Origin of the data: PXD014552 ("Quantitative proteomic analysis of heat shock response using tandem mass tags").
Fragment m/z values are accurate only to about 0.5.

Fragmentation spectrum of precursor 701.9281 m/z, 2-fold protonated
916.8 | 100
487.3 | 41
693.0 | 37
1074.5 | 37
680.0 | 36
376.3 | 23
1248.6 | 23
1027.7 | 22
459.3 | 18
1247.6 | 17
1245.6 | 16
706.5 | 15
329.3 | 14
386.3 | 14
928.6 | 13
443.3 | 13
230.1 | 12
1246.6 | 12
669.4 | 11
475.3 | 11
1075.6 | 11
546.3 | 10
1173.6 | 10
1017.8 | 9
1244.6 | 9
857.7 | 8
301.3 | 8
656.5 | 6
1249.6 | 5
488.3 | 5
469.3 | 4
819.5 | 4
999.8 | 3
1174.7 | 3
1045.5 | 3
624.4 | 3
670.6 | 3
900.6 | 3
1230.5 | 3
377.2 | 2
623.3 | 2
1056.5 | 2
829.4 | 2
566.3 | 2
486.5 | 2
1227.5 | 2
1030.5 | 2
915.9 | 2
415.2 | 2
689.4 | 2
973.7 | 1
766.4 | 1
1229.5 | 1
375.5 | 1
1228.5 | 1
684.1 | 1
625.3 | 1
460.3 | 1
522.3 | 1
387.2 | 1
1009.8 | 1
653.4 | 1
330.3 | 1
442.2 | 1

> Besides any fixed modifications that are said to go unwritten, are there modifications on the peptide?
Yes, specifically a TMT 6/10/11-plex tag on the N-terminus, carbamidomethylation on C6 and a TMT 6/10/11-plex tag on K9.

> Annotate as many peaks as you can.
301.3 = a1; 329.3 = b1; 376.3 = y1; 377.2 = y1 isotope; 386.3 = b2; 387.2 = b2 isotope; 459.3 = a3; 469.3 = b3-H2O; 475.3 = y2; 487.3 = b3; 488.3 = b3 isotope; 546.3 = y3; 669.4 = a5; 693.0 = precursor-H2O 2+; 706.5 = y4; 819.5 = y5; 829.4 = a6; 857.7 = b6; 900.6 = a7; 916.8 = y6; 928.6 = b7; 1017.8 = y7; 1027.7 = b8; 1056.5 = y8-H2O; 1074.5 = y8; 1075.6 = y8 isotope

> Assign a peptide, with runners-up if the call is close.
* [TMT6plex]-VGTPIC[Carbamidomethyl]AVK[TMT6plex] (0.99)

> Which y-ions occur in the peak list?
y1, y2, y3, y4, y5, y6, y7 and y8.

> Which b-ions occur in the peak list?
b1, b2, b3, b6, b7 and b8.